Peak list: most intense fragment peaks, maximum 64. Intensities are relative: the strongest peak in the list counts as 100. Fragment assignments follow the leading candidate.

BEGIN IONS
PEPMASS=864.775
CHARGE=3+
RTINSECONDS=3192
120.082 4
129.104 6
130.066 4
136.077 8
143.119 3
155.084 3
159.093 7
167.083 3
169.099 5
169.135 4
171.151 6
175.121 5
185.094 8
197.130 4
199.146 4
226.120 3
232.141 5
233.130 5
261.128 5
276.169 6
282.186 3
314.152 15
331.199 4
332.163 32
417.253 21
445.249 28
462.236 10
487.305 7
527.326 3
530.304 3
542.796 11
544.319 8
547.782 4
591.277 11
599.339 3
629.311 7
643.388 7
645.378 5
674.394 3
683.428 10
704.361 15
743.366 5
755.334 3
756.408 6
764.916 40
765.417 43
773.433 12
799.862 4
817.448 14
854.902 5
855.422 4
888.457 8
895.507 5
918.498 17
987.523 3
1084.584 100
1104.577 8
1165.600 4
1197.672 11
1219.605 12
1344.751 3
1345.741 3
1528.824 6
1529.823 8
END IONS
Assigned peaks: 120.08 = imm. F, 175.12 = y(1), 226.12 = int. GAP, 232.14 = y(2), 314.15 = int. PSF-H2O, 332.16 = int. PSF, 445.25 = int. PSFL, 542.80 = y(11)++, 599.34 = y(12)++, 645.38 = y(7), 756.41 = y(8)-NH3, 764.92 = y(15)++, 765.42 = y(15)++ isotope, 773.43 = y(8), 888.46 = y(9), 987.52 = y(10), 1084.58 = y(11), 1197.67 = y(12), 1344.75 = y(13), 1528.82 = y(15), 1529.82 = y(15) isotope
Sequence: (+42.01)-EGAPPEDKVVPSFLPVDQGGSLVGR
Reliability: high, 90%
Mods: acetylation on the N-terminus; Chemical formula: C115H182N30O38; Calculated monoisotopic mass: 2591.3231 Da; Intensity explained: 56%; Protein: Desmoglein-2 (DSG2, Q14126); Position in protein: 660-684

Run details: The sample was sourced from Homo sapiens. Fragmentation = HCD.